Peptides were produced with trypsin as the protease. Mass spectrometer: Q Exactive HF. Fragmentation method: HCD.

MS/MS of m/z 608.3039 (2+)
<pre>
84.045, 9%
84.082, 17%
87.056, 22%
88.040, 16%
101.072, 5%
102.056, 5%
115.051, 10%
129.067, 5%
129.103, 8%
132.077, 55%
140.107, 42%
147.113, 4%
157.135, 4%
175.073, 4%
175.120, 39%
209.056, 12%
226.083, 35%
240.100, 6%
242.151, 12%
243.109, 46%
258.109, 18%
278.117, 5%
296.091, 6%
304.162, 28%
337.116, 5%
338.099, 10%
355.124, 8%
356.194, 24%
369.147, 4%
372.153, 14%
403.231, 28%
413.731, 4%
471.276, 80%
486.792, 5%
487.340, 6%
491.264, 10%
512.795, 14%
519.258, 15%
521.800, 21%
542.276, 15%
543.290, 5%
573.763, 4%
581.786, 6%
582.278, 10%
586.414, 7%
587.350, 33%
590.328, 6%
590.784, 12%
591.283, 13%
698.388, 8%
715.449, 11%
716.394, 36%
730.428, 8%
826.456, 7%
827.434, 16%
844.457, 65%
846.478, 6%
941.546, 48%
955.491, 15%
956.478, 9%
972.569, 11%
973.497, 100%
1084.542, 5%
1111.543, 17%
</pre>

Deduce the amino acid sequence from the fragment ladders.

The neutral mass calculated from the precursor m/z 608.3039 and charge 2+ is 1214.593 Da.

y series, read from the C-terminus, beginning at water plus a proton (19.018):
y1 175.120: +156.102 = R
y2 304.162: +129.042 = E
y3 403.231: +99.069 = V
y ion 587.350: +184.119 = a gap that could be A + L/I
y ion 716.394: +129.044 = E
y ion 844.457: +128.063 = Q
y ion 973.497: +129.040 = E
The whole peptide (MH+) lies 242.10 above the last y ion, matching a gap that could be N + Q

Stepping through the b ions from the N-terminus, beginning from a proton (1.007):
b2 243.109: +242.102 = a gap that could be N + Q
b3 372.153: +129.044 = E

Putting the steps together: {242.102}EQE{184.119}VER. This is not a full sequence.

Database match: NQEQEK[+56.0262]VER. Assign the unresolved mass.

NQ weighs 242.102, for the gap of 242.102.
K[+56.0262] weighs 184.121, for the gap of 184.119.
The peptide's calculated mass is 1214.589 Da.

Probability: 0.90
Fragment matches: [(973.497, "y7"), (844.457, "y6"), (243.109, "b2"), (175.120, "y1"), (716.394, "y5"), (226.083, "b2-NH3"), (587.350, "y4"), (304.162, "y2"), (403.231, "y3"), (87.056, "a1"), (258.109, "int. QE"), (827.434, "y6-NH3"), (955.491, "y7-H2O"), (542.276, "y8-H2O²⁺"), (372.153, "b3"), (956.478, "y7-NH3"), (84.045, "E-H2O immonium"), (698.388, "y5-H2O"), (355.124, "b3-NH3"), (240.100, "int. QE-H2O"), (101.072, "Q immonium"), (1084.542, "y8-NH3"), (102.056, "E immonium")]